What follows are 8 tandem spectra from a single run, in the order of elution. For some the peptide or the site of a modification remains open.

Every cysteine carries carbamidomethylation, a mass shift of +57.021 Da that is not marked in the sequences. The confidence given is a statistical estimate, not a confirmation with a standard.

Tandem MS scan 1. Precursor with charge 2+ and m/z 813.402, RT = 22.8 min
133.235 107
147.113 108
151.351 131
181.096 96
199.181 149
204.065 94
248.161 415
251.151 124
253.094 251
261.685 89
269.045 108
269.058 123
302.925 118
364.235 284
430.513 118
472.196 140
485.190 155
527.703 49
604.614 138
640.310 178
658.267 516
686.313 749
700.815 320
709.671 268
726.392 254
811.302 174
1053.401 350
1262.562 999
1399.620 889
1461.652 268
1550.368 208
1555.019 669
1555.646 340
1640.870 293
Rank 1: ILHDEEYHNQVTK
Estimated confidence: high
Calculated monoisotopic mass: 1624.7845 Da; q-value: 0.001
Fragment annotation:
y_10 1262.562
y_11 1399.620
y_2 248.161
b_3 364.235
y_6 726.392
a_2 199.181
y_1 147.113

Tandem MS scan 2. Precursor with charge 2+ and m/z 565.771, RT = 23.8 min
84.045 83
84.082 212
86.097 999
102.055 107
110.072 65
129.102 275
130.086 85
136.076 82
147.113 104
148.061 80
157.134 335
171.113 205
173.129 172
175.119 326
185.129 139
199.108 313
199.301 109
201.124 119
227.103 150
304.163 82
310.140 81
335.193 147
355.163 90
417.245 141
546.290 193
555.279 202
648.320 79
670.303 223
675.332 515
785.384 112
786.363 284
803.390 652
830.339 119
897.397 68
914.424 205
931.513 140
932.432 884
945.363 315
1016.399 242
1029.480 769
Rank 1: TPEQEEIER
Estimated confidence: very high
Calculated monoisotopic mass: 1129.5251 Da; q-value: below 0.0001
Fragment annotation:
Imm-L/I 86.097
y_7 932.432
y_8 1029.480
y_6 803.390
y_5 675.332
y_1 175.119
b_2 199.108
y_6-NH3 786.363
a_2 171.113
y_7-H2O 914.424
y_4 546.290
PE internal 227.103
y_3 417.245
y_6-H2O 785.384
Imm-E 102.055
PEQ internal 355.163
Imm-E-H2O 84.045
y_2 304.163
b_3-H2O 310.140
Further peaks fit a co-eluting peptide: LADCDGYSTK/2 at m/z 565.25, with y_1 147.113, b_2 185.129, y_3 335.193, y_5 555.279, y_6 670.303, y_7 830.339, y_8 945.363, y_9 1016.399

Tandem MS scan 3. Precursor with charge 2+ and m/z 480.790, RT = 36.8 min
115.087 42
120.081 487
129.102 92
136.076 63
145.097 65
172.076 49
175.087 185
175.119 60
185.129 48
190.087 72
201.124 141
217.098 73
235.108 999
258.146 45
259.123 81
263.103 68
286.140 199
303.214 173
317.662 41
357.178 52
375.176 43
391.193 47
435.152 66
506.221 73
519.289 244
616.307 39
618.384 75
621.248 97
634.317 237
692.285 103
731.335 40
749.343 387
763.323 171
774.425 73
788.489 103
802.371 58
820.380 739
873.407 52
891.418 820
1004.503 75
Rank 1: TAGIITSGLK
Estimated confidence: low
Fragment annotation:
y_8 788.489
y_1-H2O 129.102
y_6 618.384
a_2 145.097
Further peaks fit a co-eluting peptide: DFGDIAADDTDRK/3 at m/z 480.22, with b_2 263.103, y_2 303.214, b_4 435.152, y_4 519.289, y_5 634.317, y_6 749.343, y_7 820.380, y_8 891.418, y_9 1004.503

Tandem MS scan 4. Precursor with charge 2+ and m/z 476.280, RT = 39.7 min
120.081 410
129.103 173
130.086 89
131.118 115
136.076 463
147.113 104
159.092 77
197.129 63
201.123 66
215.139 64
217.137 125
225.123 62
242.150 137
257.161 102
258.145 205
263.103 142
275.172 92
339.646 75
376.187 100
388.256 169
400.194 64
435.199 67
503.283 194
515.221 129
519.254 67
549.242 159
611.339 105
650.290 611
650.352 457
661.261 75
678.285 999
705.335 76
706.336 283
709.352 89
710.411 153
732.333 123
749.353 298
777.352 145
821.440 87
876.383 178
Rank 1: LQVTLYSK
Estimated confidence: low
Competing matches: IQVTLYSK (low)
Fragment annotation (first sequence):
Imm-Y 136.076
y_1-H2O 129.103
y_6 710.411
b_2 242.150
y_5 611.339
y_1 147.113
y_1-NH3 130.086
y_7-NH3 821.440
b_2-NH3 225.123
Further peaks fit a co-eluting peptide: YDRNEVFDLQK/3 at m/z 476.24, with y_2 275.172, y_3 388.256, b_3 435.199, y_4 503.283, b_4 549.242, y_5 650.352, b_5 678.285, b_6 777.352

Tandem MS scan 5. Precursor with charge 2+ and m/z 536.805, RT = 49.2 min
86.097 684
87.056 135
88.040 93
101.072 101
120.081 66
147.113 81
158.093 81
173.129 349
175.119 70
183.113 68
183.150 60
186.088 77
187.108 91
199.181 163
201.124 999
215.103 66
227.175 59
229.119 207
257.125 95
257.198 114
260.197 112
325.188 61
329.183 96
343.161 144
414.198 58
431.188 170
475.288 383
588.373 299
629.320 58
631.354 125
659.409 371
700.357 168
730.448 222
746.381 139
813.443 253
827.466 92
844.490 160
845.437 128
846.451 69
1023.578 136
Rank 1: EVNAITAQVK
Estimated confidence: high
Calculated monoisotopic mass: 1071.5924 Da; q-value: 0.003
Fragment annotation:
a_2 201.124
Imm-L/I 86.097
y_6 659.409
y_7 730.448
b_2 229.119
y_8 844.490
b_3 343.161
Imm-N 87.056
Imm-Q 101.072
y_8-NH3 827.466
y_1 147.113
NA-CO internal 158.093
NA internal 186.088
b_4 414.198

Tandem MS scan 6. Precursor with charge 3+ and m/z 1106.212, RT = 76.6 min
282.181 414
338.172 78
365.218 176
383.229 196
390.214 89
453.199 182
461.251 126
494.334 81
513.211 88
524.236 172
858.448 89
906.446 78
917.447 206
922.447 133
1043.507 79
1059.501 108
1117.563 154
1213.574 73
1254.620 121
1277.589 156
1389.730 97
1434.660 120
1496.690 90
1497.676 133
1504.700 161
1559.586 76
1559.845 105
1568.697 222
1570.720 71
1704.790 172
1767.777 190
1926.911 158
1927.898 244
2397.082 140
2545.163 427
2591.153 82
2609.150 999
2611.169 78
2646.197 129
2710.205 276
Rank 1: VLIPAITPDWNSLEAQAGYSMHSGGM[Oxidation]LAGWK
Estimated confidence: moderate
Competing matches: VLIPAITPDWNSLEAQAGYSM[Oxidation]HSGGMLAGWK (very low)
Fragment annotation (first sequence):
y_24 2609.150
y_24-CH4SO 2545.163
IPA internal 282.181
y_25 2710.205
y_15 1568.697
PAIT internal 383.229
y_17 1767.777
y_15-CH4SO 1504.700
y_12 1277.589
y_22 2397.082
y_9 922.447
y_14 1497.676
y_25-CH4SO 2646.197
y_4 461.251
y_10 1059.501
y_9-CH4SO 858.448
y_3 390.214
PDWN internal 513.211
y_24-H2O 2591.153
b_5 494.334
y_12-CH4SO 1213.574

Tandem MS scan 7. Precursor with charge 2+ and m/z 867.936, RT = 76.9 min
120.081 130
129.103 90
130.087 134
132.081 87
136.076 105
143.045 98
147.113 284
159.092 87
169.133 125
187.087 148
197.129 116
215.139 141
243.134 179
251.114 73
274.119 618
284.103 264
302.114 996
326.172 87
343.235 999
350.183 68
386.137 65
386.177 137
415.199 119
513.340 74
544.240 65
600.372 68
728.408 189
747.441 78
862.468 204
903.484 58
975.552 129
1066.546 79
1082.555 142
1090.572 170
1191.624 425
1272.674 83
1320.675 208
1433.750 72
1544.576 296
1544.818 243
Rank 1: DWLETDIDFSGIPVK
Estimated confidence: very high
Calculated monoisotopic mass: 1733.8512 Da; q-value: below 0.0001
Fragment annotation:
y_3 343.235
b_2 302.114
a_2 274.119
y_11 1191.624
y_1 147.113
b_2-H2O 284.103
y_12 1320.675
y_8 862.468
LE internal 243.134
y_10 1090.572
LE-CO internal 215.139
y_1-NH3 130.087
Imm-F 120.081
y_9 975.552
PV-CO internal 169.133
b_3 415.199
PV internal 197.129
y_1-H2O 129.103
Imm-W 159.092
y_7 747.441
y_5 513.340
y_13 1433.750
y_6 600.372
b_4 544.240

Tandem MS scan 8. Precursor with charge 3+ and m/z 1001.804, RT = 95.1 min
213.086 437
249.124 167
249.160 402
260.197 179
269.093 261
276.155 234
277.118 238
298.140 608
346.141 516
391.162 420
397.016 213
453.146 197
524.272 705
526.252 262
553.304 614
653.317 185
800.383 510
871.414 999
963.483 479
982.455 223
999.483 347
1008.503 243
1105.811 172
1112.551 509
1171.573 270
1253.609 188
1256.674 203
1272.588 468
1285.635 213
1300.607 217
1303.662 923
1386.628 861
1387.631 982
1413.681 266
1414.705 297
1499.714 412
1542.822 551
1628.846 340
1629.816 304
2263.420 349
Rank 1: DTFENPAEVESATLLNCLQAFETFEK
Estimated confidence: high
Calculated monoisotopic mass: 3002.3855 Da; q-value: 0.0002
Fragment annotation:
y_7 871.414
y_11+i 1387.631
y_11 1386.628
y_4 524.272
PAE internal 298.140
b_3-H2O 346.141
y_6 800.383
y_9 1112.551
y_10 1272.588
FEN internal 391.162
y_12 1499.714
y_8 999.483
PAEVE internal 526.252
y_2 276.155
y_8-NH3 982.455
y_5 653.317

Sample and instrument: The sample was digested using trypsin. Which instrument? Q Exactive.